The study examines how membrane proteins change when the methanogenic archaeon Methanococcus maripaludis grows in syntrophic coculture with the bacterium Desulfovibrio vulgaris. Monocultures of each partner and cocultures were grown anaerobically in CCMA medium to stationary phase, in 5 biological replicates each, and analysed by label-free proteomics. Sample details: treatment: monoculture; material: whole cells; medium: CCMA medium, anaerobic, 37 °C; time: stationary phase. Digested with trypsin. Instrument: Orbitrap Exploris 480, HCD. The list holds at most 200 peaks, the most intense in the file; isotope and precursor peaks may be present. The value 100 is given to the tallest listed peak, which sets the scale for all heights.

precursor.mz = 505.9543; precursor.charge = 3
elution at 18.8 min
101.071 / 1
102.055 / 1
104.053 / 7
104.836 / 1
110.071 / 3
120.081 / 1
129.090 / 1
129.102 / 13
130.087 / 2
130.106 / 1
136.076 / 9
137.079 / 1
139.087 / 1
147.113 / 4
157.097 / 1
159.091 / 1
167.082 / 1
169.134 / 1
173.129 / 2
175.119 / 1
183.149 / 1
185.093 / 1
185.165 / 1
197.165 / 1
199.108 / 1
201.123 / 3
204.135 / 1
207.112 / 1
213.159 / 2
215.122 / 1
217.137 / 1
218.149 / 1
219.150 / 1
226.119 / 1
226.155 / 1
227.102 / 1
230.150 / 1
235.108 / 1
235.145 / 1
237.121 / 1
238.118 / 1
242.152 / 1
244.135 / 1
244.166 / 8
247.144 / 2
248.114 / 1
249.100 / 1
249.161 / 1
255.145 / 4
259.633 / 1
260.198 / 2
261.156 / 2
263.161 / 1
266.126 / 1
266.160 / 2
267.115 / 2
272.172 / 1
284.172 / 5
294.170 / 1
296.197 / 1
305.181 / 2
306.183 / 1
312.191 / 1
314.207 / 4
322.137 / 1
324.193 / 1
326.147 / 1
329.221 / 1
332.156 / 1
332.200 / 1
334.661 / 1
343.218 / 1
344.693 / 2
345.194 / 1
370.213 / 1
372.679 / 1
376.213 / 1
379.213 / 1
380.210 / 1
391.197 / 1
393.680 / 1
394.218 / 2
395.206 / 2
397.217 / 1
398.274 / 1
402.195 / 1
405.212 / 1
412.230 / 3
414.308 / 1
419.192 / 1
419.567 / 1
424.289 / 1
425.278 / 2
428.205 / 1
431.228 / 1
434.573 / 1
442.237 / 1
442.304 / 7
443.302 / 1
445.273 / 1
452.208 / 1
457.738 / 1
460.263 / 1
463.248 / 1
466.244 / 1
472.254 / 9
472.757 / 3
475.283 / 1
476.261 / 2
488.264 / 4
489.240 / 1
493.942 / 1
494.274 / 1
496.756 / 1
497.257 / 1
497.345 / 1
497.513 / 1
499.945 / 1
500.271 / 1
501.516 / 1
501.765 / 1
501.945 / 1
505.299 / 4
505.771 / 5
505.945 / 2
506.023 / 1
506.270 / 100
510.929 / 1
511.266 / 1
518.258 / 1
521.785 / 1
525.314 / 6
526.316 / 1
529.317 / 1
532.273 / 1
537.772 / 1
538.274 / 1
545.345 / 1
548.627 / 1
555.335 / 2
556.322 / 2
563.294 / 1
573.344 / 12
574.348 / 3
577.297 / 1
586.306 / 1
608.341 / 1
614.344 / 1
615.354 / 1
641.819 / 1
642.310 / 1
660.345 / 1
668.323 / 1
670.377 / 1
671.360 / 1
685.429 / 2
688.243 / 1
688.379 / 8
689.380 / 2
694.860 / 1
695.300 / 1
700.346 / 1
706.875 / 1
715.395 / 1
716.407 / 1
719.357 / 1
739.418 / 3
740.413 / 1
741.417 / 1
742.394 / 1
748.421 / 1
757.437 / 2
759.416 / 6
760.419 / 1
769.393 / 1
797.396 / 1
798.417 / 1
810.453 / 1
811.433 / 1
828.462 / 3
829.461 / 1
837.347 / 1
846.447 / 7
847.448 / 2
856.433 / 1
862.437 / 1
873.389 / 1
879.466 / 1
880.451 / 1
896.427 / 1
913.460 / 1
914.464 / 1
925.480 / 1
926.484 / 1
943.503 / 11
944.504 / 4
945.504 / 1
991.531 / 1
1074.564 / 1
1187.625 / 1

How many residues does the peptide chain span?
A total of 13 residues.

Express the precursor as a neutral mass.
A neutral mass of 1514.841 Da follows from (m/z − 1.00728) × 3.

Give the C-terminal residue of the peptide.
K, that is, lysine.

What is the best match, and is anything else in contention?
1) KTVLMPSAYIQHK (99%)

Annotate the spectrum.
147.113 -> y1, 284.172 -> y2, 412.230 -> y3, 525.314 -> y4, 263.161 -> y4 2+, 688.379 -> y5, 344.693 -> y5 2+, 759.416 -> y6, 380.210 -> y6 2+, 846.447 -> y7, 943.503 -> y8, 472.254 -> y8 2+, 537.772 -> y9 2+, 1187.625 -> y10, 230.150 -> b2, 329.221 -> b3, 442.304 -> b4, 573.344 -> b5, 379.213 -> b7 2+, 828.462 -> b8, 991.531 -> b9, 129.102 -> y1-H2O, 130.087 -> y1-NH3, 266.160 -> y2-H2O, 394.218 -> y3-H2O, 395.206 -> y3-NH3, 742.394 -> y6-NH3, 925.480 -> y8-H2O, 463.248 -> y8-H2O 2+, 312.191 -> b3-NH3, 424.289 -> b4-H2O, 425.278 -> b4-NH3, 555.335 -> b5-H2O, 556.322 -> b5-NH3, 739.418 -> b7-H2O, 370.213 -> b7-H2O 2+, 810.453 -> b8-H2O, 811.433 -> b8-NH3, 414.308 -> a4, 545.345 -> a5, 499.945 -> p-H2O 3+, 500.271 -> p-NH3 3+, 157.097 -> internal PS-CO, 167.082 -> internal PS-H2O, 173.129 -> internal TV-CO, 185.093 -> internal PS, 185.165 -> internal VL-CO, 201.123 -> internal TV, 207.112 -> internal AY-CO, 213.159 -> internal VL, 235.108 -> internal AY, 242.152 -> internal IQ, 266.126 -> internal QH, 296.197 -> internal TVL-H2O, 314.207 -> internal TVL, 322.137 -> internal SAY, 405.212 -> internal YIQ, 419.192 -> internal PSAY, 532.273 -> internal PSAYI, 101.071 -> Q immonium, 104.053 -> M immonium, 110.071 -> H immonium, 136.076 -> Y immonium, 130.106 -> y1-H2O isotope, 137.079 -> Y immonium isotope, 345.194 -> y5 2+ isotope, 472.757 -> y8 2+ isotope, 526.316 -> y4 isotope, 538.274 -> y9 2+ isotope, 574.348 -> b5 isotope, 689.380 -> y5 isotope, 760.419 -> y6 isotope, 829.461 -> b8 isotope, 847.448 -> y7 isotope, 926.484 -> y8-H2O isotope, 944.504 -> y8 isotope, 945.504 -> y8 2nd isotope
Looks chimeric with: HRHSPEIGKELQYLANK (4+), giving 261.156 -> y2, 294.170 -> b2, 431.228 -> b3, 518.258 -> b4, 608.341 -> y5, 914.464 -> b8